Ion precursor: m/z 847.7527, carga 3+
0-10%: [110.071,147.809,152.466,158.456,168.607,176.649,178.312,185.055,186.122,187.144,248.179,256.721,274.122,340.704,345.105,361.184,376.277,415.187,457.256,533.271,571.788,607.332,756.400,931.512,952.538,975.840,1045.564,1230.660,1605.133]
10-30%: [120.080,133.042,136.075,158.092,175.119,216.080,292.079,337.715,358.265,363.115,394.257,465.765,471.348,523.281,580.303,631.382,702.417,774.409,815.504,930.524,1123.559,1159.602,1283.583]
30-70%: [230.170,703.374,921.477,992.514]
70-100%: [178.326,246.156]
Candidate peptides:
  [TMT6plex]-KIC[Carbamidomethyl]ALDDNVC[Carbamidomethyl]MAFAGLTADAR (uncertain)
  K[TMT6plex]IC[Carbamidomethyl]ALDDNVC[Carbamidomethyl]MAFAGLTADAR (uncertain)
Positional isomers that this scan does not fully resolve.
Source protein: Proteasome subunit alpha type-7 (PSMA7, O14818)
Organism: Homo sapiens
Matched peaks, assuming the first:
* 175.119 = y1
* 246.156 = y2
* 361.184 = y3
* 533.271 = y5
* 703.374 = y7
* 774.409 = y8
* 921.477 = y9
* 992.514 = y10
* 1123.559 = y11
* 1283.583 = y12
* 358.265 = b1
* 471.348 = b2
* 631.382 = b3
* 702.417 = b4
* 815.504 = b5
* 930.524 = b6
* 465.765 = b6 2+
* 1045.564 = b7
* 523.281 = b7 2+
* 1159.602 = b8
* 580.303 = b8 2+
* 158.092 = y1-NH3
* 415.187 = y4-NH3
* 756.400 = y8-H2O
* 457.256 = b6-NH3 2+
* 571.788 = b8-NH3 2+
* 274.122 = int. IC[Carbamidomethyl]
* 292.079 = int. C[Carbamidomethyl]M
* 345.105 = int. DDN
* 363.115 = int. C[Carbamidomethyl]MA
* 120.080 = F immonium
* 133.042 = C(cam) immonium
* 230.170 = cleaved tag

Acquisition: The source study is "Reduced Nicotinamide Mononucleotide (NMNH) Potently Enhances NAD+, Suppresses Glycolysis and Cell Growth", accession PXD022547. The origin of the sample is Homo sapiens. The digest was prepared with trypsin. Fragmentation: HCD; instrument: Orbitrap Fusion Lumos.